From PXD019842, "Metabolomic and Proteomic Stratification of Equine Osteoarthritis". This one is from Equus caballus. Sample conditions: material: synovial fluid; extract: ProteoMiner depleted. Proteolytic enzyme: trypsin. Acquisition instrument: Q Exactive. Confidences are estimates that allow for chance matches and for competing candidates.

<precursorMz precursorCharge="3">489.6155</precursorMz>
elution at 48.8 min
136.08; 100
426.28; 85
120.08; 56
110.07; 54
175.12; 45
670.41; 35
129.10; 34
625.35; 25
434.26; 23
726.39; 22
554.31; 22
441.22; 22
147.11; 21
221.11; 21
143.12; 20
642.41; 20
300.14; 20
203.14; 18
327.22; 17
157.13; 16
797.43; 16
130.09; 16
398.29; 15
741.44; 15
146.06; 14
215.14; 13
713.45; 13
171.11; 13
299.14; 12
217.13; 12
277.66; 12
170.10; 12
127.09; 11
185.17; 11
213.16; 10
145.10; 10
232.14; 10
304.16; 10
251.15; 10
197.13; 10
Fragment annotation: 175.12 y1 +R, 304.16 y2 +E, 441.22 y3 +H, 221.11 y3 2+, 554.31 y4 +L, 277.66 y4 2+, 625.35 y5 +A, 726.39 y6 +T, 797.43 y7 +A, 327.22 b2 +(+57.02)-RL, 426.28 b3 +V, 670.41 b5 +PF, 741.44 b6 +A, 398.29 a3, 642.41 a5, 713.45 a6, 185.17 int(LV-CO), 197.13 int(VP), 213.16 int(LV), 251.15 int(LH), 110.07 immonium H, 120.08 immonium F
What it could be:
1. (+57.02)-RLVPFATALHER: 70%
Neutral mass: 1465.825 Da